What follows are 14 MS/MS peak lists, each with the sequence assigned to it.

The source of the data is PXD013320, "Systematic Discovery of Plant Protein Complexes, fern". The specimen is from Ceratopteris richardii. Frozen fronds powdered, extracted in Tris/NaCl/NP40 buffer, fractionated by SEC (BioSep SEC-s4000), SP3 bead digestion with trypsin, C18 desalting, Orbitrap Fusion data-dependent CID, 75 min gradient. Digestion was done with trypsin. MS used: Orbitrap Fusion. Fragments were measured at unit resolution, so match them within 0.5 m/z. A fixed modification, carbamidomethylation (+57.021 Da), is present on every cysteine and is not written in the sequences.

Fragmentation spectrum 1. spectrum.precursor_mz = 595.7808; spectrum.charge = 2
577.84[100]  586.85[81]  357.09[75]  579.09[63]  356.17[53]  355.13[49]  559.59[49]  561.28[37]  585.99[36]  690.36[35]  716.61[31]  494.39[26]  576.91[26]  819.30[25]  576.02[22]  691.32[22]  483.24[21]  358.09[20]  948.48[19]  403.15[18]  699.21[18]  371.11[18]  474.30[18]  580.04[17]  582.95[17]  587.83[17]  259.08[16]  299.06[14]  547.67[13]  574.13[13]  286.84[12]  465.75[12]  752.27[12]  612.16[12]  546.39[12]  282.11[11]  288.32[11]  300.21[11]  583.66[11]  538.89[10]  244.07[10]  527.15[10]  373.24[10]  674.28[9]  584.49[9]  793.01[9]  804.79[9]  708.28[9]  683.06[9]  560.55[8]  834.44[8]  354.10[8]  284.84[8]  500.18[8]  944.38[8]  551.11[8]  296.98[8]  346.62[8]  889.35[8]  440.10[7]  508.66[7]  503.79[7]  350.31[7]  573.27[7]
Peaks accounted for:
  288.32 y2 +LR
  403.15 y3 +D
  474.30 y4 +A
  561.28 y5 +S
  690.36 y6 +E
  819.30 y7 +E
  948.48 y8 +E
  354.10 b3-H2O
  483.24 b4-H2O
  612.16 b5-H2O
  699.21 b6-H2O
  586.85 p-H2O++
Shortlist: {"ELEEESADLR": "confident"}
Formula: C48H79N13O22
Precursor error: +0.7 ppm
Organism: Ceratopteris richardii
Stretches of unproven order: E1-L2, L9-R10

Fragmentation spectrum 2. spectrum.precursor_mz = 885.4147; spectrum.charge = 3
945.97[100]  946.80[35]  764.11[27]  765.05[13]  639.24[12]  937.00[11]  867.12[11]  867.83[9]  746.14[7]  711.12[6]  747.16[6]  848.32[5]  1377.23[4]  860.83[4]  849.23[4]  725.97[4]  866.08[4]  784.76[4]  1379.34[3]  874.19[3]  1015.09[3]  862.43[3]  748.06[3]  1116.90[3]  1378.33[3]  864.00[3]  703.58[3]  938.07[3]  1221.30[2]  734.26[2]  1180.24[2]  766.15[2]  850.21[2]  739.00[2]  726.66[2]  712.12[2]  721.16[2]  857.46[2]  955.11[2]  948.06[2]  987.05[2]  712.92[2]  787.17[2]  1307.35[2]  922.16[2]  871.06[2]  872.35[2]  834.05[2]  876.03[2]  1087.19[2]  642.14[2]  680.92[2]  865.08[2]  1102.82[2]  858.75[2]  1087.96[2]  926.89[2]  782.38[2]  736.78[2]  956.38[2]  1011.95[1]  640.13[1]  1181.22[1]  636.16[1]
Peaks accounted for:
  711.12 y9
  639.24 y15++
  784.76 y18++ +YGA
  945.97 y22++
  764.11 b8
  1377.23 b15
  746.14 b8-H2O
  937.00 b20++ or y22-H2O++
  712.12 y9 iso1
  765.05 b8 iso1
  1378.33 b15 iso1
Shortlist: {"MYQGGAGVPPGAYGAPEDGPAPGAGGAGPK": "fairly confident"}
Formula: C116H172N32O38S
Precursor error: -0.3 ppm
Organism: Ceratopteris richardii
Stretches of unproven order: M1-V8, P9-A12, Y13-A15, P16-A21, P22-K30

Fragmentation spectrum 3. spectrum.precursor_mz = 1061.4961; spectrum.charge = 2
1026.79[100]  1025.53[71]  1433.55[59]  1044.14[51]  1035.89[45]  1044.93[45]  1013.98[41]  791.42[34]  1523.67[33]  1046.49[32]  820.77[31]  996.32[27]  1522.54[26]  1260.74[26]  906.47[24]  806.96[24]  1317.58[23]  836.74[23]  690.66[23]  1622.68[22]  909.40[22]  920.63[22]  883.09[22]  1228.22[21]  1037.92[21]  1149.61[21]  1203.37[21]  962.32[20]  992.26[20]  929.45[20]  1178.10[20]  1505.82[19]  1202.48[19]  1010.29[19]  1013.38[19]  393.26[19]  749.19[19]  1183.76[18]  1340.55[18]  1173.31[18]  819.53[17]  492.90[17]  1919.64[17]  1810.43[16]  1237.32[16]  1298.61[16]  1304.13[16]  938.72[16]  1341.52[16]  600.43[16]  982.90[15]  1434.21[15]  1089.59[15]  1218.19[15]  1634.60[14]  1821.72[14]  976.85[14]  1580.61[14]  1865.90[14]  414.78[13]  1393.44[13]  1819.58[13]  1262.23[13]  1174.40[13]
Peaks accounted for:
  600.43 y6
  1202.48 y12
  1317.58 y13 +D
  690.66 b7
  920.63 b9 +DD
  1522.54 b15
Shortlist: {"EAISAAFDDGGETEEPLSVGK": "fairly confident"}
Formula: C90H140N22O37
Precursor error: +1.3 ppm
Organism: Ceratopteris richardii
Stretches of unproven order: E1-F7, G10-E15, P16-K21

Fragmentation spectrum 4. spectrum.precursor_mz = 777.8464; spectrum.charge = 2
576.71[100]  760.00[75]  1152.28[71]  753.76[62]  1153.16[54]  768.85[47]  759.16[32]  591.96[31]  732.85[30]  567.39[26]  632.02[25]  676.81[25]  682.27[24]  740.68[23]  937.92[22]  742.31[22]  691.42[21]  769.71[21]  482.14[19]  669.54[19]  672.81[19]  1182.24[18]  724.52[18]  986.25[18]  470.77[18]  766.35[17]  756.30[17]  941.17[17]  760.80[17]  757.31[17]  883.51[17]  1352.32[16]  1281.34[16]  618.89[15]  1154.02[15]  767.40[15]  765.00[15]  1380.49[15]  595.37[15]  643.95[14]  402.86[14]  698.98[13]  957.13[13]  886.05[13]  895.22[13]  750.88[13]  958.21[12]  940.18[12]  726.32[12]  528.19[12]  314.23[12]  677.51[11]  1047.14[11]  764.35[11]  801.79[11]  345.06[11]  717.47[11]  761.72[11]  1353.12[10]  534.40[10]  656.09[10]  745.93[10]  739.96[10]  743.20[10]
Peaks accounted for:
  345.06 y3 +GLR
  682.27 y6 +AEH
  940.18 y8 +EE
  470.77 y8++
  528.19 y9++ +D
  1152.28 y10 +P
  576.71 y10++
  1281.34 y11 +E
  1352.32 y12 +A
  676.81 y12++
  742.31 y13++ +M
  1380.49 b13
  726.32 b7-H2O
  482.14 y4 or b5-H2O
  768.85 p-H2O++
  1153.16 y10 iso1
Shortlist: {"AMAEPDEEAEHGLR": "confident"}
Formula: C63H99N19O25S
Precursor error: +0.1 ppm
Organism: Ceratopteris richardii
Stretches of unproven order: A9-H11, G12-L13

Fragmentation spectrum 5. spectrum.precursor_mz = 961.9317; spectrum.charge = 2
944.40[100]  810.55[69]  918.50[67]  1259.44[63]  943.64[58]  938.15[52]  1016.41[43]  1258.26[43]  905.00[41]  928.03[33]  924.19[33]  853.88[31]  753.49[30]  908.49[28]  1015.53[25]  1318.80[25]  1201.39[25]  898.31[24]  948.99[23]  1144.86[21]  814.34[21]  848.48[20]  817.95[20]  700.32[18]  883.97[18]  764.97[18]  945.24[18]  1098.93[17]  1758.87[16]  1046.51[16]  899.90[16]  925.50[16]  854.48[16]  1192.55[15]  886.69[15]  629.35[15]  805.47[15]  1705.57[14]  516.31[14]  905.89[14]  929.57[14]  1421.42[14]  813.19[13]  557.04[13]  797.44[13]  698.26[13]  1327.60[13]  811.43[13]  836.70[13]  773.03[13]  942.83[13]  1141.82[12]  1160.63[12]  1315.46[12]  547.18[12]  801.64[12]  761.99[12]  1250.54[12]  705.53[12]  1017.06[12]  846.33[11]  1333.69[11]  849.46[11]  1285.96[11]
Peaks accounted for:
  700.32 y5
  814.34 y7 +GG
  1015.53 y10 +GGS
  1201.39 y11 +W
  1258.26 y12 +G
  1421.42 y13 +Y
  761.99 y14++ +T
  810.55 y15++ +P
  853.88 y16++ +S
  918.50 y17++ +E
  908.49 b8
Shortlist: {"SESPTYGWGGSGGYVYQK": "confident"}
Formula: C87H119N21O29
Precursor error: +0.3 ppm
Organism: Ceratopteris richardii
Stretches of unproven order: G9-S11, Y14-K18

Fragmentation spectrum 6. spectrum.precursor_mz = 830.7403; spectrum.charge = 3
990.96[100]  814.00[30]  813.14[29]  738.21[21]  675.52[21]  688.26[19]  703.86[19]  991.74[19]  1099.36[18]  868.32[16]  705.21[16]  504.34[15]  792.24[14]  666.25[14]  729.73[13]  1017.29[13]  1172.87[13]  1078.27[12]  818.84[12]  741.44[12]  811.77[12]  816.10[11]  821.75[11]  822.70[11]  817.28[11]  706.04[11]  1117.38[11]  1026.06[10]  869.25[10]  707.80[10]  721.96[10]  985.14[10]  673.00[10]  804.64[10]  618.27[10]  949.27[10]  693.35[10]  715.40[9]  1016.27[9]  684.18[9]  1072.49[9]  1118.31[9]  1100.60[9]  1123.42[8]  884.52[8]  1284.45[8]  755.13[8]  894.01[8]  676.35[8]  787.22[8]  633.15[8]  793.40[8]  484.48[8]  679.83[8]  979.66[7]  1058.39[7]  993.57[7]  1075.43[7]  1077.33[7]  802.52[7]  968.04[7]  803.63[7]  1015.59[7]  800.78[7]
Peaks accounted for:
  504.34 y4
  618.27 y5 +N
  705.21 y6 +S
  1077.33 y9 +ENE
  811.77 y14++
  968.04 y17++ +QAL
  1075.43 y19++ +VD
  684.18 b6
  755.13 b7 +A
  1015.59 b9 +LM(+15.99)
  1284.45 b12 +TPA
  666.25 b6-H2O
  884.52 b16-H2O++
  688.26 y6-NH3 or y12++
  738.21 y13++ or b7-NH3
  868.32 b8 or y15++
  1099.36 b10-NH3 or b20++
Shortlist: {"EVLVDQALM(+15.99)TPAEENESNPLFK": "confident"}
Formula: C108H172N26O39S
Precursor error: -0.2 ppm
Organism: Ceratopteris richardii
Stretches of unproven order: E1-L3, V4-D5, T10-A12, E14-E16, P19-K22

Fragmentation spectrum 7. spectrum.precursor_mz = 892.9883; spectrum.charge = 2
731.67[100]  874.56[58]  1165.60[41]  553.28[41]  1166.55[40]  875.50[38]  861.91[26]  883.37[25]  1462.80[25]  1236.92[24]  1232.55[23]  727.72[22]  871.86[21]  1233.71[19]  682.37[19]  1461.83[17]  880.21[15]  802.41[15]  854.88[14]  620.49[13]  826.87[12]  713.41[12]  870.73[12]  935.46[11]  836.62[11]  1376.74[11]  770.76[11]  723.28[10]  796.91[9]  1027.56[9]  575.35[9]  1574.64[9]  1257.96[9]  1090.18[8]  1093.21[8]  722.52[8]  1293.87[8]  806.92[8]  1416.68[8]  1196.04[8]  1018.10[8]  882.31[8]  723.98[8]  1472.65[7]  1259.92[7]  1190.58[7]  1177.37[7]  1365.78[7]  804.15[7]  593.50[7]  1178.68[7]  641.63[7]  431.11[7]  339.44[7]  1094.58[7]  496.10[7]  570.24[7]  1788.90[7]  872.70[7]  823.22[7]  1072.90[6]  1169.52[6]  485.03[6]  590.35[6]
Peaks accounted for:
  553.28 y5
  682.37 y6 +E
  1165.60 y10
  1461.83 y13 +PQA
  731.67 y13++
  1574.64 y14 +L
  836.62 y15++ +P
  620.49 b6
  1232.55 b11
  722.52 y13-H2O++
  1233.71 b11 iso1
Shortlist: {"LPLPQAPTWVEPPSPR": "fairly confident"}
Formula: C84H129N21O22
Precursor error: -0.0 ppm
Stretches of unproven order: P4-A6, P7-V10, P12-R16

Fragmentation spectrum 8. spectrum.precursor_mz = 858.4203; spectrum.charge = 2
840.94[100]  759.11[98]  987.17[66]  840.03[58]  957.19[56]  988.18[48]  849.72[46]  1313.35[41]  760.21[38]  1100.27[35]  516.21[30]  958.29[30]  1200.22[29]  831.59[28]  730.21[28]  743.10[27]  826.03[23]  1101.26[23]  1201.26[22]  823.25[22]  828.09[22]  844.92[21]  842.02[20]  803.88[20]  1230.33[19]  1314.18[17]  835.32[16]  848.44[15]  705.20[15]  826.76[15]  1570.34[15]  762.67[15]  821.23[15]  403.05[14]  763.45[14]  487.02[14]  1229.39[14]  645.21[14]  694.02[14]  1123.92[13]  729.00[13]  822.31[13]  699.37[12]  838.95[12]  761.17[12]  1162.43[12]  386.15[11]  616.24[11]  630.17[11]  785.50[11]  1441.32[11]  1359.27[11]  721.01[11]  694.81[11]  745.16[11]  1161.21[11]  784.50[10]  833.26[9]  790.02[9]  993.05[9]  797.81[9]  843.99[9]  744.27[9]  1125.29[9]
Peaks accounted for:
  403.05 y3 +QQK
  645.21 y5 +EI
  759.11 y6 +N
  987.17 y8 +EV
  1100.27 y9 +L
  1229.39 y10 +E
  487.02 b4
  729.00 b6 +EL
  957.19 b8 +EV
  1200.22 b10 +NE
  1313.35 b11 +I
  1441.32 b12 +Q
  840.03 b7-H2O
  760.21 y6 iso1
  958.29 b8 iso1
  988.18 y8 iso1
  1101.26 y9 iso1
  1201.26 b10 iso1
  1314.18 b11 iso1
Shortlist: {"LDEEELEVNEIQQK": "confident"}
Formula: C72H118N18O30
Precursor error: -0.0 ppm
Organism: Ceratopteris richardii
Stretches of unproven order: L1-E4, E7-V8, Q13-K14

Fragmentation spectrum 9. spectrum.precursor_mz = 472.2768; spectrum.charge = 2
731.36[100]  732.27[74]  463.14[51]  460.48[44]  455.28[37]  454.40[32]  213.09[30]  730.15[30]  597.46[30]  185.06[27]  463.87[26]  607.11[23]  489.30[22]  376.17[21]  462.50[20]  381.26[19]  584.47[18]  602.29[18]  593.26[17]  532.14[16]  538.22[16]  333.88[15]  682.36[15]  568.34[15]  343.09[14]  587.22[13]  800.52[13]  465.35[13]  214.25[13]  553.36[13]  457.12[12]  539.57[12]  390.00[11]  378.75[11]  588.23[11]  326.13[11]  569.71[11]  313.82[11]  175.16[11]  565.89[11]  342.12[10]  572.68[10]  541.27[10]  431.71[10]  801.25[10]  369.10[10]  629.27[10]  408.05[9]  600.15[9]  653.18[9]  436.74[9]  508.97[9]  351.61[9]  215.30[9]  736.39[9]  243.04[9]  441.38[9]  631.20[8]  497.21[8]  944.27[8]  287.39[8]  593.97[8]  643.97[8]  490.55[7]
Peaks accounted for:
  376.17 y3 +NDK
  489.30 y4 +L
  602.29 y5 +I
  731.36 y6 +E
  213.09 b2 +VL
  342.12 b3 +E
  455.28 b4 +I
  568.34 b5 +L
  682.36 b6 +N
  185.06 a2
  463.14 p-H2O++
Shortlist: {"VLEILNDK": "confident"}
Formula: C42H74N10O14
Precursor error: +0.5 ppm
Organism: Ceratopteris richardii
Stretches of unproven order: V1-L2, D7-K8

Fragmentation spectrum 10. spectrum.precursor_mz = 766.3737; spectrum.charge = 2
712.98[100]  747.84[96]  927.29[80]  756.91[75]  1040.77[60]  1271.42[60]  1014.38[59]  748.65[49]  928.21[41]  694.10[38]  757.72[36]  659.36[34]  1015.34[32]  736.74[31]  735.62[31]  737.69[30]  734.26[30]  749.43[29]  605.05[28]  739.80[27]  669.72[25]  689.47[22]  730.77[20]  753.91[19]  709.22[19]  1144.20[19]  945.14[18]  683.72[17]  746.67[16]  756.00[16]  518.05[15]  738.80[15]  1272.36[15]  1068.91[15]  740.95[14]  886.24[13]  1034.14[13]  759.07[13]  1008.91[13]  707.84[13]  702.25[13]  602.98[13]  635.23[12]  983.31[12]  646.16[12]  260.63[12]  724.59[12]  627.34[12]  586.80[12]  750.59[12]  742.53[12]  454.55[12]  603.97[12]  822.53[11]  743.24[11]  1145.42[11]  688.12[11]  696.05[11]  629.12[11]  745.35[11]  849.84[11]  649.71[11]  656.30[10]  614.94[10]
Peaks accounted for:
  646.16 y5
  759.07 y6 +L
  927.29 y8 +PA
  1014.38 y9 +S
  1271.42 y11 +QE
  518.05 b4
  605.05 b5 +S
  702.25 b6 +P
  886.24 b8 +AL
  629.12 y5-NH3
  983.31 b9-NH3
  756.91 p-H2O++
  928.21 y8 iso1
  1015.34 y9 iso1
  1272.36 y11 iso1
Shortlist: {"LM(+15.99)QESPALNDIER": "confident"}
Formula: C63H106N18O24S
Precursor error: -1.3 ppm
Organism: Ceratopteris richardii
Stretches of unproven order: L1-M2, Q3-E4, N9-R13

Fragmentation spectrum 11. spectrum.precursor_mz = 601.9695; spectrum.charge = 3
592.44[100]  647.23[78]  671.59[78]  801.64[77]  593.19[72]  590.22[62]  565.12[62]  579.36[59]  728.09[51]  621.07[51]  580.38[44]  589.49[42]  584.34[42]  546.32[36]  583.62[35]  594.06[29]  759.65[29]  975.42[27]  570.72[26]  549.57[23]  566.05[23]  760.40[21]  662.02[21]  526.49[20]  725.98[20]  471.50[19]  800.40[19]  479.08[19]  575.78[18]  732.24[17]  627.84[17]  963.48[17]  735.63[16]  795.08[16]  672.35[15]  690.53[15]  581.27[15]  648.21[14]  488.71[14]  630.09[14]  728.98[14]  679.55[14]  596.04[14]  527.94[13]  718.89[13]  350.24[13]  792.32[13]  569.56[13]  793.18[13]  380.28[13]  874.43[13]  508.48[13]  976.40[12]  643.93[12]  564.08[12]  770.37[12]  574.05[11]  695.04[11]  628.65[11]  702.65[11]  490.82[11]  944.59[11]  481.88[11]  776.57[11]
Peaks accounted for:
  546.32 y5
  647.23 y6 +T
  760.40 y7 +L
  627.84 y11++
  671.59 y12++ +S
  728.09 y13++ +L
  801.64 y14++ +F
  350.24 b3 +SDF
  800.40 b7
  579.36 b10++ +M(+15.99)PL
  630.09 b11++ +T
  648.21 y6 iso1
Shortlist: {"SDFLSLHM(+15.99)PLTPSTNK": "confident"}
Formula: C79H126N20O26S
Precursor error: -0.3 ppm
Organism: Ceratopteris richardii
Stretches of unproven order: S1-D2, L6-H7, M8-P9, P12-K16

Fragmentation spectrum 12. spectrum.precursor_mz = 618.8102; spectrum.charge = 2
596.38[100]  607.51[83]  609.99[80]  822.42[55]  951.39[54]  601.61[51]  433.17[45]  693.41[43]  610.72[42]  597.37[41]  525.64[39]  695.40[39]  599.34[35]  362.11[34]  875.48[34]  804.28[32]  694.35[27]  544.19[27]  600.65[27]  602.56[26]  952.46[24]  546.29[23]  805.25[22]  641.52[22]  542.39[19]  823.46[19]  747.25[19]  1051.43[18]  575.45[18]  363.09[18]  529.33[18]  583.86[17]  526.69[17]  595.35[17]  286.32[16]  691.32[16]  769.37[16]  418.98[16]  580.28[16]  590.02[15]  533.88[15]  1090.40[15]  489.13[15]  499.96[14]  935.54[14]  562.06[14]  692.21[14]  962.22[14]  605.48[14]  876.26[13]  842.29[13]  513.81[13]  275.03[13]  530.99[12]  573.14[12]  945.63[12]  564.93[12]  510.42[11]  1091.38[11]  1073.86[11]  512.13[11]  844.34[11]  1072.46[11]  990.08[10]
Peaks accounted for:
  275.03 y3 +GAK
  362.11 y4 +S
  433.17 y5 +A
  546.29 y6 +L
  693.41 y7 +F
  822.42 y8 +E
  951.39 y9 +E
  525.64 y10++ +V
  544.19 b5
  691.32 b6 +F
  804.28 b7 +L
  875.48 b8 +A
  1090.40 b11 +SGA
  1072.46 b11-H2O
  609.99 p-H2O++
  610.72 p-NH3++
  823.46 y8 iso1
  952.46 y9 iso1
  1091.38 b11 iso1
Shortlist: {"ADVEEFLASGAK": "confident"}
Formula: C54H85N13O20
Precursor error: +2.0 ppm
Organism: Ceratopteris richardii
Stretches of unproven order: A1-D2, G10-A11

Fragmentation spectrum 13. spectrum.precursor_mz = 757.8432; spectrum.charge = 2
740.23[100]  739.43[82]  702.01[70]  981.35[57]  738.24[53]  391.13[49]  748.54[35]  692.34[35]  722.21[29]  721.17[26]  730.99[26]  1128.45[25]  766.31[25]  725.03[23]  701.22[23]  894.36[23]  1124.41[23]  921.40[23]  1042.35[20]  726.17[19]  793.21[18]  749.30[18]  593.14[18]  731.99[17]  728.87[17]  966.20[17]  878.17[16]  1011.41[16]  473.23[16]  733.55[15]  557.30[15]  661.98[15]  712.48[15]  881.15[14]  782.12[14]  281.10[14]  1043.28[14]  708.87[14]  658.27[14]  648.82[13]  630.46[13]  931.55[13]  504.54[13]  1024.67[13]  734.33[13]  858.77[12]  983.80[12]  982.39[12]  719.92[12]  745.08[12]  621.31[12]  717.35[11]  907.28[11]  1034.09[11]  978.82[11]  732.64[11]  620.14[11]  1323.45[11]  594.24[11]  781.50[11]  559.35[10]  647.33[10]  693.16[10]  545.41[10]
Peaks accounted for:
  391.13 y3 +SER
  766.31 y6 +M(+15.99)DI
  894.36 y7 +Q
  981.35 y8 +S
  1128.45 y9 +F
  701.22 y12++ +SGE
  621.31 b6
  1011.41 b9 +QM(+15.99)D
  1124.41 b10 +I
  692.34 y12-H2O++
  1323.45 b12-NH3
  748.54 p-H2O++
  982.39 y8 iso1
Shortlist: {"ISGEFSQM(+15.99)DISER": "confident"}
Formula: C62H99N17O25S
Precursor error: -0.0 ppm
Organism: Ceratopteris richardii
Stretches of unproven order: S2-E4, M8-D9, S11-R13

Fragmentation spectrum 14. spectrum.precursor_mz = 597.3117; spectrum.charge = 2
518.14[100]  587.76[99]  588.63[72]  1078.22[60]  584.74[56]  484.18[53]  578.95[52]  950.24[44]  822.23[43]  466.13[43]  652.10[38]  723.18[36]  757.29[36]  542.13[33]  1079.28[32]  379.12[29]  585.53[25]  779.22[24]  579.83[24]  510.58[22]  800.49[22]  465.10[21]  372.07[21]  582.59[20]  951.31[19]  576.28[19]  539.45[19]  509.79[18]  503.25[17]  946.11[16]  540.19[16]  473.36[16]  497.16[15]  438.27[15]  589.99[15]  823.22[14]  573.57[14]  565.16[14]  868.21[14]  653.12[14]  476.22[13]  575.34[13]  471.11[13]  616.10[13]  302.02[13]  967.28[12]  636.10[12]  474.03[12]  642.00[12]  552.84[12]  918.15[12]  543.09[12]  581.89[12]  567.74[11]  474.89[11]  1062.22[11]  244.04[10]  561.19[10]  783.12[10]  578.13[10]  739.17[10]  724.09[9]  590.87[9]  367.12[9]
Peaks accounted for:
  372.07 y3 +QQP
  471.11 y4 +V
  542.13 y5 +A
  652.10 b6
  723.18 b7 +A
  822.23 b8 +V
  739.17 y7-NH3
  244.04 y2 or b2
  950.24 y9 or b9
  1078.22 y10 or b10
  543.09 y5 iso1
  653.12 b6 iso1
  724.09 b7 iso1
  823.22 b8 iso1
Shortlist: {"DQPPTLAVQQP": "confident"}
Formula: C52H84N14O18
Precursor error: +0.0 ppm
Organism: Ceratopteris richardii
Stretches of unproven order: D1-L6, Q9-P11